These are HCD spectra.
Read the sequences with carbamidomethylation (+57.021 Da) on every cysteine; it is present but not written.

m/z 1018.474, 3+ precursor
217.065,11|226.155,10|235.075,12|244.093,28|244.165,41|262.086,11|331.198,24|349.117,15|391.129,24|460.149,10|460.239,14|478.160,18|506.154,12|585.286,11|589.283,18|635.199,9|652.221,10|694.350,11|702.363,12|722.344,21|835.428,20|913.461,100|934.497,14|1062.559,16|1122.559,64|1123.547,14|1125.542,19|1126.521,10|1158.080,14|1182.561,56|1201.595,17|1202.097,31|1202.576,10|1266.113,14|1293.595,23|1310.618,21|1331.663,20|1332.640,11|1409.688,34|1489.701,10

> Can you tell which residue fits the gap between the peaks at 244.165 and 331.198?
Here the gap is 87.033, a match for serine (S) with its residue mass of 87.032.

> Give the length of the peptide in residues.
Residue count: 29.

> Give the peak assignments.
y2 +PK 244.165, y3 +S 331.198, y4 +E 460.239, y5 +E 589.283, y6 +L 702.363, y8 +PN 913.461, y10 +PD 1125.542, y11 +G 1182.561, y12 +Q 1310.618, y13 +V 1409.688, y21 2+ 1122.559, y22 2+ +A 1158.080, y23 2+ +S 1201.595, y24 2+ +E 1266.113, b6 652.221, y2-H2O 226.155, y12-NH3 1293.595, b3-H2O 244.093, b4-H2O 391.129, b5-NH3 506.154, b6-NH3 635.199, int. SM[Oxidation]-H2O 217.065, int. SM[Oxidation] 235.075, int. M[Oxidation]N 262.086, int. SM[Oxidation]N 349.117, int. SM[Oxidation]NE 478.160, int. PTGITD 585.286, y23 2+ isotope 1202.097

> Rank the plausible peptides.
1. SSSM[Oxidation]NESAPTGITDHIVQGPDPNLEESPK, probability 0.99

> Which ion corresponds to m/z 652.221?
m/z 652.221 is identified as b6, representing the first 6 residues (SSSMNE), charge 1+.

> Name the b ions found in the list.
b6.

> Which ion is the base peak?
m/z 913.461 = y8; the last 8 residues (PNLEESPK), charge 1+.

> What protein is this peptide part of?
OCIA domain-containing protein 1 (OCIAD1, Q9NX40), residues 165 to 193.